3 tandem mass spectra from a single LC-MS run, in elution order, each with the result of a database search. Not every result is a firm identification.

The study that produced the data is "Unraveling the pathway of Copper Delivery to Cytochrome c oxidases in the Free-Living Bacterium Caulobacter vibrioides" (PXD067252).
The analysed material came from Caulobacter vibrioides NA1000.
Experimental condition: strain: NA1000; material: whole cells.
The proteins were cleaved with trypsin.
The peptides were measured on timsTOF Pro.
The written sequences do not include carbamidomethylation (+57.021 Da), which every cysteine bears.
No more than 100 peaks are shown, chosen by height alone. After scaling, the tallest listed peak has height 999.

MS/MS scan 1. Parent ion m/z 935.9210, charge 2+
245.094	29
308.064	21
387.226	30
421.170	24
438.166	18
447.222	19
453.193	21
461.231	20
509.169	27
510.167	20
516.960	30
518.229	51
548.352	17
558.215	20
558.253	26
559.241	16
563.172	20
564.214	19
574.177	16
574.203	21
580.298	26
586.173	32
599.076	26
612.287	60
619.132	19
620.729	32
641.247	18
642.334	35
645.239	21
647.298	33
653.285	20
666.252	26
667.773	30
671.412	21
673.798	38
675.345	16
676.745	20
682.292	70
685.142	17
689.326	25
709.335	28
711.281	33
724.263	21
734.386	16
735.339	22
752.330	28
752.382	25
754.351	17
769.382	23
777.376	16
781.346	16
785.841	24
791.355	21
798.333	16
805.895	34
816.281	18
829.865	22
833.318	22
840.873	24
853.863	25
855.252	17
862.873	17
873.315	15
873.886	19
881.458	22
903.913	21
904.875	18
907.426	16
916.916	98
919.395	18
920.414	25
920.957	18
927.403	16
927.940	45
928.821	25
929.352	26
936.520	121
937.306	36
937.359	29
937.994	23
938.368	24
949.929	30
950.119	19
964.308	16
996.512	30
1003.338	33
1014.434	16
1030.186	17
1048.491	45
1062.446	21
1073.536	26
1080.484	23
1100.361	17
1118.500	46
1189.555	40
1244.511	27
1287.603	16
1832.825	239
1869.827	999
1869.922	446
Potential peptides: no peptide assigned
A peptide near this m/z would explain some peaks: LGEAM[+15.9949]YAAQQGSAEGGDAK (2+), giving y(5) 447.222 | b(5) 518.229 | y(7) 647.298 | b(7) 752.330 | y(9) 791.355

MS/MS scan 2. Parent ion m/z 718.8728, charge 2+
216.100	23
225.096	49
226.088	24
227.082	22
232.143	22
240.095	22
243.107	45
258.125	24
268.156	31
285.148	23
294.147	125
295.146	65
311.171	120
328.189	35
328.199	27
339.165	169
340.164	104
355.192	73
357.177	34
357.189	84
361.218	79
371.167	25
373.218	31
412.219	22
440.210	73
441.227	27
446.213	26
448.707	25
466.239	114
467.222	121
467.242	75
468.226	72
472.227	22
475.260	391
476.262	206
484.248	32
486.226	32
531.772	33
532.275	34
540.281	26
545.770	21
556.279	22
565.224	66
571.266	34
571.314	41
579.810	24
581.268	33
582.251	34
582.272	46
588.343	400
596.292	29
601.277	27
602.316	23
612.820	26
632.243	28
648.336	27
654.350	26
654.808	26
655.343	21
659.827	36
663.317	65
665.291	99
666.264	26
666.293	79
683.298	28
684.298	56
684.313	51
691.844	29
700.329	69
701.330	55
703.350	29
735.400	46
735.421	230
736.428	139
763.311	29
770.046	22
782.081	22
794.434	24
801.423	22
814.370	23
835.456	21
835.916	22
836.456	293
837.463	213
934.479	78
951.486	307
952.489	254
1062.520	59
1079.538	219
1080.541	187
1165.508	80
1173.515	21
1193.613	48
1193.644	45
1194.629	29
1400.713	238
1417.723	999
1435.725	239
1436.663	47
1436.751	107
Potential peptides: no confident match
A peptide near this m/z would explain some peaks: QNLQDTFLNSVR (2+), giving b(2) 243.107 | y(3) 361.218 | y(4) 475.260 | b(4) 484.248 | y(5) 588.343 | b(6) 700.329 | y(8) 951.486

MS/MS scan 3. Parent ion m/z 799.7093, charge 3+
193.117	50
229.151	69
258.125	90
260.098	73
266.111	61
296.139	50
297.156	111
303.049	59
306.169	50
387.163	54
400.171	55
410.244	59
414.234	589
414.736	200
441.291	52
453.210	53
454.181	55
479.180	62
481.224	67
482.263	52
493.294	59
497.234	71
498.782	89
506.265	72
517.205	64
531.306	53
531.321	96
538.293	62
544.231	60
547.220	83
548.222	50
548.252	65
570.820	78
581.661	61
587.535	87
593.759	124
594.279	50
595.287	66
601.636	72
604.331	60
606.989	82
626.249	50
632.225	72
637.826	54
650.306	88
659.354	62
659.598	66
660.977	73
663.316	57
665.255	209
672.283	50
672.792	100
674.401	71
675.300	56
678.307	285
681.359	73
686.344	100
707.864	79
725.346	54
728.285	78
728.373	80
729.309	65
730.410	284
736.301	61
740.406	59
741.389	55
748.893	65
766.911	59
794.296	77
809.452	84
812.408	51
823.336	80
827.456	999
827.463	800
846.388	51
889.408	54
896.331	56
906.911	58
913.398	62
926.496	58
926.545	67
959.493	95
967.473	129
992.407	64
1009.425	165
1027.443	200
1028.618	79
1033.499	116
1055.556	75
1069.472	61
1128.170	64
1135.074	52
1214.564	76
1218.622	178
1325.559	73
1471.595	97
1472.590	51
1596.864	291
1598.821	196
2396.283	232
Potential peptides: none found